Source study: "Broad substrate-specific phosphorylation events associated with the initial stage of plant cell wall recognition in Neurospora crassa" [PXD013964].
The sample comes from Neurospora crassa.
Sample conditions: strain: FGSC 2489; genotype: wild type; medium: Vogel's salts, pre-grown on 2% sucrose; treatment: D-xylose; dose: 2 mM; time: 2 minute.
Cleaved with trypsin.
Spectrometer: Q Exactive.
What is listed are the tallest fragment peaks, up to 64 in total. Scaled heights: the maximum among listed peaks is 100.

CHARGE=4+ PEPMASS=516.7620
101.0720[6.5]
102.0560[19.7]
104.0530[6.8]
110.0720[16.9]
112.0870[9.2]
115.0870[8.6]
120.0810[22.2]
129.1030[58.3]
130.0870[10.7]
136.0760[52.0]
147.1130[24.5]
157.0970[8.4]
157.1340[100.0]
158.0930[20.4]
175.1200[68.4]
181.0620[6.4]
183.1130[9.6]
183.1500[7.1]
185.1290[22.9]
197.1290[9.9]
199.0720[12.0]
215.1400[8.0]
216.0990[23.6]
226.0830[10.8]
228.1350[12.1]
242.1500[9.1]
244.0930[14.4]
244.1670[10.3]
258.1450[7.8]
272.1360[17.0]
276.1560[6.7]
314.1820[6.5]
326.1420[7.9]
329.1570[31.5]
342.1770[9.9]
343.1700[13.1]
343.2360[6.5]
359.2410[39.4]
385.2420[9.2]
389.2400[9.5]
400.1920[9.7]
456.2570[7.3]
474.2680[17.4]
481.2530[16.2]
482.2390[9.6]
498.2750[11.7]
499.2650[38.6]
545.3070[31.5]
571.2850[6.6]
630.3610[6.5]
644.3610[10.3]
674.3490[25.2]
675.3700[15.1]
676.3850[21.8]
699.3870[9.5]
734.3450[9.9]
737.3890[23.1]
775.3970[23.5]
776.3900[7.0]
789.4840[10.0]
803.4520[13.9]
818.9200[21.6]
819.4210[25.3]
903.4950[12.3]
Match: ALNEYADRLDKTEADAIR
P(correct): 99%
Modifications: none; Molecular formula: C87H142N26O32; Monoisotopic mass: 2063.0283 Da; Precursor error: -4.6 ppm; From protein: Iron-sulfur cluster biogenesis chaperone, mitochondrial (hsp70-5, Q7RVX2); Location: 587-604; Organism: Neurospora crassa; Neutral mass: 2063.019 Da; Order not fixed by the main ion series: A1-L2, N3-E4, A6-D7, R8-D10, A16-I17
What each peak is: y(1)+ at 175.1200; y(3)+ at 359.2410; y(4)+ at 474.2680; y(5)+ at 545.3070; y(6)+ at 674.3490; y(7)+ at 775.3970; y(8)+ at 903.4950; y(11)++ at 644.3610; y(13)++ at 737.3890; y(14)++ at 818.9200; b(2)+ at 185.1290; y(1)-NH3+ at 158.0930; y(4)-H2O+ at 456.2570; a(2)+ at 157.1340; internal NE-CO at 216.0990; internal NE-H2O at 226.0830; internal LN at 228.1350; internal NE at 244.0930; internal DR at 272.1360; imm E at 102.0560; imm R-NH3 at 112.0870; imm Y at 136.0760; y(14)++ isotope at 819.4210